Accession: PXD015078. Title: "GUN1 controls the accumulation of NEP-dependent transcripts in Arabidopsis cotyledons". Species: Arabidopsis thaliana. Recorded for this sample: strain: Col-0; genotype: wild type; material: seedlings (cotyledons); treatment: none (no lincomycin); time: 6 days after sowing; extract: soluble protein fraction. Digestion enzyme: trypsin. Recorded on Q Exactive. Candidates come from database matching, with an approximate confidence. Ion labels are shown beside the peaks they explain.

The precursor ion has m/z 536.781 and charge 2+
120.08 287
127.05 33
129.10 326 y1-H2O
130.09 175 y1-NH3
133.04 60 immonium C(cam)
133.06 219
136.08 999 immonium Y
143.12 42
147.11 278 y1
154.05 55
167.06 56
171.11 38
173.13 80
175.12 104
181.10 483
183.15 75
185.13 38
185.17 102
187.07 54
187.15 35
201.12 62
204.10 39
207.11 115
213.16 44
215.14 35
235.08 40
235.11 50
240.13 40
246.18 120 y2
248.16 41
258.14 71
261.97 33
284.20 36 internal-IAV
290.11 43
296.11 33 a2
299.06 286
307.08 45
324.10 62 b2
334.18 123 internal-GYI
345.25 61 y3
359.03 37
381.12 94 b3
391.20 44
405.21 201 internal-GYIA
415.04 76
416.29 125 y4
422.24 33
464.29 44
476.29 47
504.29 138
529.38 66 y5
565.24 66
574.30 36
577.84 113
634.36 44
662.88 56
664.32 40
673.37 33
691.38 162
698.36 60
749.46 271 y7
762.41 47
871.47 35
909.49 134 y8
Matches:
1. YC[+57.0215]GYIAVVK: 99%
Mods: carbamidomethylation on C2
Matched intensity: 46%
Measured neutral mass: 1071.547 Da
Order not fixed by the main ion series: none